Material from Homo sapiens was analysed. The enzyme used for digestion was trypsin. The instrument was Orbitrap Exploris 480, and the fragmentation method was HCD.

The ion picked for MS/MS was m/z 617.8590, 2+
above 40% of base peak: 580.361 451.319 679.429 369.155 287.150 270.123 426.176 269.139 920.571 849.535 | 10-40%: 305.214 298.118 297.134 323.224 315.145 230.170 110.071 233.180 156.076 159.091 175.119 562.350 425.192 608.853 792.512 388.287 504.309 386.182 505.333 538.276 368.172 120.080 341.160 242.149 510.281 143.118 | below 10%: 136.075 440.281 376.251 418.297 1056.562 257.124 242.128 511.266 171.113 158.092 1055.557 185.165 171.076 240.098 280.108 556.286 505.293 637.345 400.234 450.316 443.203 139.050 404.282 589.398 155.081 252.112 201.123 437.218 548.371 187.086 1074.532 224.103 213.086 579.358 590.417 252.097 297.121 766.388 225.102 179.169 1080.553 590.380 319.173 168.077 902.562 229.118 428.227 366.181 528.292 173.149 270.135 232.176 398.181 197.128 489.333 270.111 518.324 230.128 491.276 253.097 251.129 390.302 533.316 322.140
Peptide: QWAGLVEK(tmtpro) [99%]
Mods: a TMTpro tag on K8; Theoretical neutral mass: 1233.7042 Da; Precursor mass error: -0.6 ppm; Matched intensity: 61%; Bond coverage: 6 of 7; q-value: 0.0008; Protein match: Apolipoprotein E (APOE, P02649); Residues: 293-300; Species: Homo sapiens; Precursor neutral mass: 1233.703 Da
Ion assignments: y(2) = 580.361, y(1) = 451.319, y(3) = 679.429, b(3)-NH3 = 369.155, a(2) = 287.150, b(4)-NH3 = 426.176, y(6) = 920.571, y(5) = 849.535, whole tag = 305.214, b(2)-NH3 = 298.118, b(2)-H2O = 297.134, b(2) = 315.145, W immonium = 159.091, y(2)-H2O = 562.350, b(4)-H2O = 425.192, precursor-H2O(2+) = 608.853, y(4) = 792.512, b(3) = 386.182, b(5)-H2O = 538.276, b(3)-H2O = 368.172, int AGL = 242.149, int GL-CO = 143.118, int GL = 171.113, b(5) = 556.286, b(6)-H2O = 637.345, b(4) = 443.203, int VE-CO = 201.123, b(7)-H2O = 766.388, y(6)-H2O = 902.562, int VE = 229.118, int WAGL = 428.227, a(5) = 528.292